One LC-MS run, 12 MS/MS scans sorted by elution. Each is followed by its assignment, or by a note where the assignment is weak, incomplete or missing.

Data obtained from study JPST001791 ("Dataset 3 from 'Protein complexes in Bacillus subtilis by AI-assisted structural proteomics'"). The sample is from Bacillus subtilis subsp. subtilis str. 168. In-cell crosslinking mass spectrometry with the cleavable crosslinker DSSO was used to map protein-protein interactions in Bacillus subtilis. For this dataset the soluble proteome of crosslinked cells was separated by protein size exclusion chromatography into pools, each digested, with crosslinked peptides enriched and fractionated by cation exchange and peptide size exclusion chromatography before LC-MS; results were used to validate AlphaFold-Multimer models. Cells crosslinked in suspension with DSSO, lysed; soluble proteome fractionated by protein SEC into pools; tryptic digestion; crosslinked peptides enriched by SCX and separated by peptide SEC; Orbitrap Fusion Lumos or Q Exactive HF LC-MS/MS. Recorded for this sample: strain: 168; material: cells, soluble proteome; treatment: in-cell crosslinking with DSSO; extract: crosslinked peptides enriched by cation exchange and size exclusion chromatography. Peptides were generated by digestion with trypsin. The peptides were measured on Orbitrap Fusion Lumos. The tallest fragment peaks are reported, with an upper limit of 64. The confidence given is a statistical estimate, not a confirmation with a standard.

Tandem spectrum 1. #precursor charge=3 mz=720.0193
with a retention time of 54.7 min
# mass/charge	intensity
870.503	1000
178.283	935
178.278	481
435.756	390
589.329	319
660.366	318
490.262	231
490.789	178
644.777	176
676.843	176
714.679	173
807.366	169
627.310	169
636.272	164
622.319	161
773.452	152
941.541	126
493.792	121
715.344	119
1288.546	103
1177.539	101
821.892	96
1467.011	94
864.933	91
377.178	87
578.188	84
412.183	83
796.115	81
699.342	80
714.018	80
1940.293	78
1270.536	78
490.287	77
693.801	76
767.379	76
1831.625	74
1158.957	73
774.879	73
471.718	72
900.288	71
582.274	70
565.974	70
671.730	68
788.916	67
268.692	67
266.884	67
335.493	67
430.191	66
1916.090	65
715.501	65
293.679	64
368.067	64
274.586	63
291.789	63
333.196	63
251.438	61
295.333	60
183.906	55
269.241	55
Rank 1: EGKDPLGSM[Oxidation]GNDAPLAVLSDR
P(correct): 0.90
Monoisotopic mass: 2157.0372 Da; Mass error: -0.5 ppm; Explained intensity: 41%; Precursor neutral mass: 2157.036 Da
What each peak is:
y(3): 377.178
b(4)-H2O: 412.183
b(4): 430.191
y(8)(2+): 435.756
y(4): 490.262
y(5): 589.329
b(6)-H2O: 622.319
b(13)(2+): 644.777
y(6): 660.366
precursor-H2O(3+): 714.018
y(7): 773.452
y(17)(2+): 864.933
y(8): 870.503
y(9): 941.541
b(13)-H2O: 1270.536
b(13): 1288.546

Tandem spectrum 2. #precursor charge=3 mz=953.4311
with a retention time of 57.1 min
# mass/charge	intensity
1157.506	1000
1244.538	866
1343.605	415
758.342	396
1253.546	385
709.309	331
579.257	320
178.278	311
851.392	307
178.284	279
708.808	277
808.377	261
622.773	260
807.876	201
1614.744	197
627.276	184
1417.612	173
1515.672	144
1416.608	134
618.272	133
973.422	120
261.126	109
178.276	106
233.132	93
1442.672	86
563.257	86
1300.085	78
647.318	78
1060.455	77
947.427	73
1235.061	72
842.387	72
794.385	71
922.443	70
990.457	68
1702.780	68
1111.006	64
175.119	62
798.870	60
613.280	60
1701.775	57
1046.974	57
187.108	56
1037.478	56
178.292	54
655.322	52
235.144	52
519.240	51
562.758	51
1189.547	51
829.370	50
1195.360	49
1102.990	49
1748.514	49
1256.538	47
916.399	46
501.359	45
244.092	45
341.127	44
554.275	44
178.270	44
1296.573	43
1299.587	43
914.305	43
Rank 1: RM[+15.9949]IETFQDSEYVVSPSGSC[+71.0371]TTMFR
P(correct): 0.90
Precursor neutral mass: 2857.271 Da
What each peak is:
y(1): 175.119
internal VS: 187.108
internal M[+15.9949]I-CO: 233.132
internal QD: 244.092
internal M[+15.9949]I: 261.126
b(8)(2+): 519.240
y(4): 554.275
b(9)(2+): 562.758
y(10)(2+): 579.257
b(10)-H2O(2+): 618.272
y(11)(2+): 622.773
b(10)(2+): 627.276
b(5): 647.318
y(5): 655.322
b(11)(2+): 708.808
b(11)(2+) isotope: 709.309
b(12)(2+): 758.342
b(6): 794.385
b(13)-H2O(2+): 798.870
b(13)(2+): 807.876
b(13)(2+) isotope: 808.377
y(6): 829.370
b(14)-H2O(2+): 842.387
b(14)(2+): 851.392
y(7): 916.399
b(7): 922.443
precursor-H2O(3+): 947.427
y(8): 973.422
b(8): 1037.478
y(9): 1060.455
y(10): 1157.506
b(10)-CH4SO: 1189.547
y(11): 1244.538
b(10): 1253.546
y(12): 1343.605
b(11): 1416.608
b(11) isotope: 1417.612
y(13): 1442.672
b(12): 1515.672
b(13): 1614.744
b(14): 1701.775
b(14) isotope: 1702.780

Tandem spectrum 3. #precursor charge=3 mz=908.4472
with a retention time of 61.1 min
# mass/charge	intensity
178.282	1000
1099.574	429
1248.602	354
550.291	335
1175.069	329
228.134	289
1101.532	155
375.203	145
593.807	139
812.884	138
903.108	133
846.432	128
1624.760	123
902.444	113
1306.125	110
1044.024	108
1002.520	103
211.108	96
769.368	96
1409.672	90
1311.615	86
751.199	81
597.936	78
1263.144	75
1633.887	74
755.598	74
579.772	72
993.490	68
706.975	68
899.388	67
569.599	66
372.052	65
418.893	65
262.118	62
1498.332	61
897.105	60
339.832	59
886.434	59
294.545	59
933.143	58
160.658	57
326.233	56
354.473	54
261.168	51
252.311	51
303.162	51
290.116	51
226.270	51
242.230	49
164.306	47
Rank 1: INFFDTTLRDGEQSPGVNLNTQEK
P(correct): 0.90
Monoisotopic mass: 2722.3198 Da; Mass error: -0.0 ppm; Explained intensity: 53%; Precursor neutral mass: 2722.320 Da
What each peak is:
b(2)-NH3: 211.108
b(2): 228.134
internal NF: 262.118
b(3): 375.203
y(10)(2+): 550.291
y(11)(2+): 593.807
b(13)(2+): 769.368
b(14)(2+): 812.884
y(7): 846.432
y(16)(2+): 886.434
precursor-H2O(3+): 902.444
y(18)(2+): 993.490
y(9): 1002.520
y(19)(2+): 1044.024
y(10): 1099.574
y(20)(2+): 1101.532
y(21)(2+): 1175.069
y(22)(2+): 1248.602
b(12): 1409.672
b(14): 1624.760

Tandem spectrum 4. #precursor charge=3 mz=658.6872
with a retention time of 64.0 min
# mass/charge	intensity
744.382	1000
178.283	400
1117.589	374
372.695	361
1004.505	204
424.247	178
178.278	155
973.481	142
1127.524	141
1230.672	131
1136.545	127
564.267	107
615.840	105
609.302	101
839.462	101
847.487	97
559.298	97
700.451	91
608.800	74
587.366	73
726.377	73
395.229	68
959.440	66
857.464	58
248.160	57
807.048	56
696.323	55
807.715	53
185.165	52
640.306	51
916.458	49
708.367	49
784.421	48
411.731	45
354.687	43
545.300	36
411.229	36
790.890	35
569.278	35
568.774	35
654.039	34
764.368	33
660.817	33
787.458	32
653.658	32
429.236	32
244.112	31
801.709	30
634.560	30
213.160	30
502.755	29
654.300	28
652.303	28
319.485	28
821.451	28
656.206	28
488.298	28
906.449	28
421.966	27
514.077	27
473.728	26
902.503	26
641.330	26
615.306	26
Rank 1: KIIDAGDAYGLIPC[+71.0371]GLGAR
P(correct): 0.60
Precursor neutral mass: 1973.040 Da
What each peak is:
y(7)(2+): 372.695
y(8)(2+): 429.236
b(10)(2+): 502.755
b(11)(2+): 559.298
b(12)(2+): 615.840
y(7): 744.382
b(8): 784.421
y(8): 857.464
b(10): 1004.505
b(11): 1117.589
b(12): 1230.672
Further peaks fit a co-eluting peptide: HSVITSTLYGNM[Oxidation]FLFTK (3+, m/z 659.00): y(2) 248.160, y(3) 395.229, b(7) 726.377, b(8) 839.462, y(7) 916.458, y(8) 973.481, y(9) 1136.545

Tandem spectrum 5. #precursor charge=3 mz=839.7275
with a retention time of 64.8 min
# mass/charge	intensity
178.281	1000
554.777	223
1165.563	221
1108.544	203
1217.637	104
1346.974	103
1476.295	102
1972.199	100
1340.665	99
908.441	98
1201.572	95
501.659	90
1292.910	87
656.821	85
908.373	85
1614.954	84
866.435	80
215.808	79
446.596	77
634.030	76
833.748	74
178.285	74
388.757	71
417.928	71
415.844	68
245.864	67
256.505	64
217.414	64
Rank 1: NKNGESDYPVTFGPDIM[Oxidation]NYLAR
P(correct): 0.60
Precursor neutral mass: 2516.161 Da
What each peak is:
y(9)(2+): 554.777
y(11)(2+): 656.821
b(8): 908.373
y(9): 1108.544
y(10): 1165.563

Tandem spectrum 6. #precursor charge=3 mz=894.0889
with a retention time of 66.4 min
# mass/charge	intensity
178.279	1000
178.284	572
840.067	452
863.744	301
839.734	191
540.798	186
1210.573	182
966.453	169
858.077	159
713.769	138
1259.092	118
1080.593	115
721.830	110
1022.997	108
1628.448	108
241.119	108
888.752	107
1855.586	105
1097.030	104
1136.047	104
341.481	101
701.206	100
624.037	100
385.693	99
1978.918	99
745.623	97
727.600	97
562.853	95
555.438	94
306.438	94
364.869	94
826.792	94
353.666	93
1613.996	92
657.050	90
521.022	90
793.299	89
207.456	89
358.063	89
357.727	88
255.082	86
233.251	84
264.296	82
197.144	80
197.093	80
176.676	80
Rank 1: YPGGNFLSGYNWEDGVGPVENRPR
P(correct): 0.60
Precursor neutral mass: 2679.245 Da
What each peak is:
y(10)(2+): 540.798
y(23)(3+): 839.734
y(23)(3+) isotope: 840.067
y(17)(2+): 966.453
y(18)(2+): 1022.997
y(10): 1080.593
y(22)(2+): 1210.573
y(23)(2+): 1259.092

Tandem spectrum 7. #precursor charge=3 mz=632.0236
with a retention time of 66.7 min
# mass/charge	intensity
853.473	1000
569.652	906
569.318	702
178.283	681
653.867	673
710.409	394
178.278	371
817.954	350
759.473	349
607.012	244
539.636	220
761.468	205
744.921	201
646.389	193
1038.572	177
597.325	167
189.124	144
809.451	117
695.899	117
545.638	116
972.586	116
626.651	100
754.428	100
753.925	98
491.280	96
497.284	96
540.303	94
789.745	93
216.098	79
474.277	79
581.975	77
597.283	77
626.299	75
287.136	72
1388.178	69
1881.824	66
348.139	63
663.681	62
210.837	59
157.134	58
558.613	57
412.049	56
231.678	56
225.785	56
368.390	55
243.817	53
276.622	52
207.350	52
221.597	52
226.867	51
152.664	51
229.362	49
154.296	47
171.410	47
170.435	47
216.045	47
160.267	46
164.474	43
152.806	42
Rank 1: KAPIQNGHLYALISQALG
P(correct): 0.45
Runners-up: KAPIQNGHIYALISQALG, 0.45
Precursor neutral mass: 1893.049 Da
What each peak is for the first candidate:
y(2): 189.124
internal SQA: 287.136
b(11)(2+): 597.325
b(12)(2+): 653.867
b(13)(2+): 710.409
b(14)-H2O(2+): 744.921
b(14)(2+): 753.925
b(14)(2+) isotope: 754.428
b(15)(2+): 817.954
b(16)(2+): 853.473

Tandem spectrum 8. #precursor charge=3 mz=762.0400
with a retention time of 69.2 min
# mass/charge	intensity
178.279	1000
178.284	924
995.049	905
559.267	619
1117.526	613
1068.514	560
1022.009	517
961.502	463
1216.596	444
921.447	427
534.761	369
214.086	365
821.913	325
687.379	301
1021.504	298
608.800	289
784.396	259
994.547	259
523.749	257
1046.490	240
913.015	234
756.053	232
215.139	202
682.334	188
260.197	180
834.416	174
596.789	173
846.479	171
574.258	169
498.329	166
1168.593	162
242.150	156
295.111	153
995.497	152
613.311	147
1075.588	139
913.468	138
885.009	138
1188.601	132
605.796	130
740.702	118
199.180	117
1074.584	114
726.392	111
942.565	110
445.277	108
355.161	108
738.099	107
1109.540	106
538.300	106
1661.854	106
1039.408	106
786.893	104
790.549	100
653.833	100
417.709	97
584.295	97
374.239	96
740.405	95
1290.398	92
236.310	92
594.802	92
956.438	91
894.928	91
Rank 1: DTSRNPLFDAVFSM[Oxidation]QNANIK
P(correct): 0.99
Monoisotopic mass: 2283.0954 Da; Mass error: +1.2 ppm; Explained intensity: 38%; Precursor neutral mass: 2283.098 Da
What each peak is:
y(2): 260.197
y(3): 374.239
y(7)(2+): 417.709
y(4): 445.277
b(9)(2+): 523.749
y(9)(2+): 534.761
b(10)(2+): 559.267
b(5): 574.258
y(10)(2+): 584.295
b(11)(2+): 608.800
b(12)(2+): 682.334
y(6): 687.379
precursor-CH4SO(3+): 740.702
b(7): 784.396
y(7): 834.416
y(8): 921.447
b(9): 1046.490
y(9): 1068.514
b(10): 1117.526
a(11): 1188.601
b(11): 1216.596

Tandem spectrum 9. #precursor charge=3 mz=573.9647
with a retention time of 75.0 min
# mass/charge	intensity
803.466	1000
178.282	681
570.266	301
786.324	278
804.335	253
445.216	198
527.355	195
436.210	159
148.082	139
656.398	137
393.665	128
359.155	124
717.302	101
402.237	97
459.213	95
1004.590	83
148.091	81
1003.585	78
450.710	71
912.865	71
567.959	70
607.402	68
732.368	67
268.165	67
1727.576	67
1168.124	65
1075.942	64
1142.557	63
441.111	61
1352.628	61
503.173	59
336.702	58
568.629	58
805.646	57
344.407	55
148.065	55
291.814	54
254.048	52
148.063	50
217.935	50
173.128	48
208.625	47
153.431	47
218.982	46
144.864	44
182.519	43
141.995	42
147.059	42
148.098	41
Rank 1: AHFDVM[Oxidation]SIFEPLGIK
P(correct): 0.90
Monoisotopic mass: 1718.8702 Da; Mass error: +1.2 ppm; Explained intensity: 51%; Precursor neutral mass: 1718.872 Da
What each peak is:
internal PLG: 268.165
b(6)(2+): 359.155
b(7)-H2O(2+): 393.665
y(7)(2+): 402.237
b(8)(2+): 459.213
y(5): 527.355
precursor-H2O(3+): 567.959
b(5): 570.266
y(6): 656.398
b(6): 717.302
b(7)-H2O: 786.324
y(7): 803.466
b(7): 804.335
y(9): 1003.585
y(9) isotope: 1004.590

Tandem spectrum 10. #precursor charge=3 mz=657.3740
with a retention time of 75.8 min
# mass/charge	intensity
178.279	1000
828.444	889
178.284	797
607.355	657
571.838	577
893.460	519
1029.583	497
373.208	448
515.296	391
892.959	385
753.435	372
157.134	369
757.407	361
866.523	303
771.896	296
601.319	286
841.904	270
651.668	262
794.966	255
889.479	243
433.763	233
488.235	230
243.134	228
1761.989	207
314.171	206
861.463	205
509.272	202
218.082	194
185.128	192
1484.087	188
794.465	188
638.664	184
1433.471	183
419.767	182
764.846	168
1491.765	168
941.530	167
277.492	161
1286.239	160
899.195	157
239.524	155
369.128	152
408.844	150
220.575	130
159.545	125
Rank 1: NIRNLAALYLAVGLDPEK
P(correct): 0.90
Monoisotopic mass: 1969.0997 Da; Mass error: +0.3 ppm; Explained intensity: 40%; Precursor neutral mass: 1969.100 Da
What each peak is:
y(3): 373.208
b(8)(2+): 433.763
y(4): 488.235
b(9)(2+): 515.296
b(10)(2+): 571.838
y(5): 601.319
b(11)(2+): 607.355
b(7): 753.435
y(7): 757.407
y(8): 828.444
b(8): 866.523
y(9): 941.530
b(9): 1029.583

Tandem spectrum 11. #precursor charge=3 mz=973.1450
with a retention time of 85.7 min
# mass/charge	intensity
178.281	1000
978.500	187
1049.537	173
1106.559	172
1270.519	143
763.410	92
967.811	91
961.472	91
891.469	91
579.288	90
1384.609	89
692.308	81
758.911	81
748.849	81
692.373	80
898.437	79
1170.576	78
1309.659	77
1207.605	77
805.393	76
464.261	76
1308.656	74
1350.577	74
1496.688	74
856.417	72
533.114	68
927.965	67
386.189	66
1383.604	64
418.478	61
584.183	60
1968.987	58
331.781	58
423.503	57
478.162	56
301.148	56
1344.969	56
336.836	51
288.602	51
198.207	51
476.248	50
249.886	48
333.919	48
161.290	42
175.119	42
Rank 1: KADFNYDAESEIIITTGASQAIDAAFR
P(correct): 0.99
Monoisotopic mass: 2916.4141 Da; Mass error: -0.3 ppm; Explained intensity: 46%; Precursor neutral mass: 2916.413 Da
What each peak is:
y(1): 175.119
y(4): 464.261
y(5): 579.288
b(12)(2+): 692.308
y(6): 692.373
b(13)(2+): 748.849
y(15)-H2O(2+): 758.911
y(7): 763.410
b(14)(2+): 805.393
y(8): 891.469
y(9)-NH3: 961.472
y(9): 978.500
y(10): 1049.537
y(11): 1106.559
y(12): 1207.605
b(11): 1270.519
y(13): 1308.656
y(13) isotope: 1309.659
b(12): 1383.604
b(12) isotope: 1384.609
b(13): 1496.688

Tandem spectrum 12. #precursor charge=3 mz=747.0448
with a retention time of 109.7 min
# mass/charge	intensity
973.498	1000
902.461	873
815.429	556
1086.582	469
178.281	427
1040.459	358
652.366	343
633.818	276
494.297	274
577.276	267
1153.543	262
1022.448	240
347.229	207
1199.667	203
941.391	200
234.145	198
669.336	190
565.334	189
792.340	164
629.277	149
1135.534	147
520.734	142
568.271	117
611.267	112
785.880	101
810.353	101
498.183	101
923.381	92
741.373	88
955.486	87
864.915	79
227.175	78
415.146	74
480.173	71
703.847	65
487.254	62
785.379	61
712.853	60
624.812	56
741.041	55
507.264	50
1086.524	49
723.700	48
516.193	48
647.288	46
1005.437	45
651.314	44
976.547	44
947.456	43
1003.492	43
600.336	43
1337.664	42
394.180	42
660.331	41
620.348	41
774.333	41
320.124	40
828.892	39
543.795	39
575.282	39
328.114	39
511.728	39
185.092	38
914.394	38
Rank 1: ETDSTLYMVLLASYSAFLSK
P(correct): 0.99
Monoisotopic mass: 2238.1130 Da; Mass error: -0.2 ppm; Explained intensity: 71%; Precursor neutral mass: 2238.113 Da
What each peak is:
internal LL: 227.175
y(2): 234.145
b(3)-H2O: 328.114
y(3): 347.229
internal YMV: 394.180
b(4)-H2O: 415.146
y(9)(2+): 487.254
y(4): 494.297
internal LYMV: 507.264
b(5)-H2O: 516.193
y(10)(2+): 543.795
y(5): 565.334
y(11)(2+): 600.336
b(6)-H2O: 629.277
b(6): 647.288
y(6): 652.366
precursor-H2O(3+): 741.041
precursor-NH3(3+): 741.373
b(7)-H2O: 792.340
b(7): 810.353
y(7): 815.429
y(8): 902.461
b(8)-H2O: 923.381
b(8): 941.391
y(9)-H2O: 955.486
y(9): 973.498
b(9)-H2O: 1022.448
b(9): 1040.459
y(10): 1086.582
b(10)-H2O: 1135.534
b(10): 1153.543
y(11): 1199.667
b(12): 1337.664